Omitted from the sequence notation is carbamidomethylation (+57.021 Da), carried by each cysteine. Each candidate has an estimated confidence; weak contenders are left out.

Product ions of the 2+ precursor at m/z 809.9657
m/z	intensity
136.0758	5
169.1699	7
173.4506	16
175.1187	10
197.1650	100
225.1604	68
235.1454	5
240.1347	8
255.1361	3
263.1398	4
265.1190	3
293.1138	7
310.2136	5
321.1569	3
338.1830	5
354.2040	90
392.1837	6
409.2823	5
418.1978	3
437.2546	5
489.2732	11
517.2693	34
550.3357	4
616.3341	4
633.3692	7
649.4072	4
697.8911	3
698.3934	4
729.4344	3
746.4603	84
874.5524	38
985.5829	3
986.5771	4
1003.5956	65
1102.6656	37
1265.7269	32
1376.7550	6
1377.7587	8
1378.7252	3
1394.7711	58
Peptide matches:
1. [Delta:H(2)C(2)]-VVEYVEKPVIVYR (0.80)
Measured neutral mass: 1617.917 Da
Fragment annotation:
175.12 → y1
338.18 → y2
437.25 → y3
550.34 → y4
649.41 → y5
746.46 → y6
874.55 → y7
1003.60 → y8
1102.67 → y9
1265.73 → y10
633.37 → y10^2+
1394.77 → y11
697.89 → y11^2+
225.16 → b2
354.20 → b3
517.27 → b4
616.33 → b5
321.16 → y2-NH3
729.43 → y6-NH3
985.58 → y8-H2O
986.58 → y8-NH3
1376.76 → y11-H2O
1377.76 → y11-NH3
197.17 → a2
489.27 → a4
235.15 → internal YV-CO
263.14 → internal YV
265.12 → internal EY-CO
293.11 → internal EY
310.21 → internal PVI
392.18 → internal VEY
409.28 → internal PVIV
136.08 → imm(Y)
698.39 → y11^2+ isotope

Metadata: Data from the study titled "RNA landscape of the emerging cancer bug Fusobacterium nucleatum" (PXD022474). Sample species: Fusobacterium nucleatum subsp. nucleatum ATCC 23726. Recorded for this sample: strain: ATCC 23726. Protein digestion was performed with trypsin. Note that the data were acquired on Orbitrap Fusion with HCD fragmentation.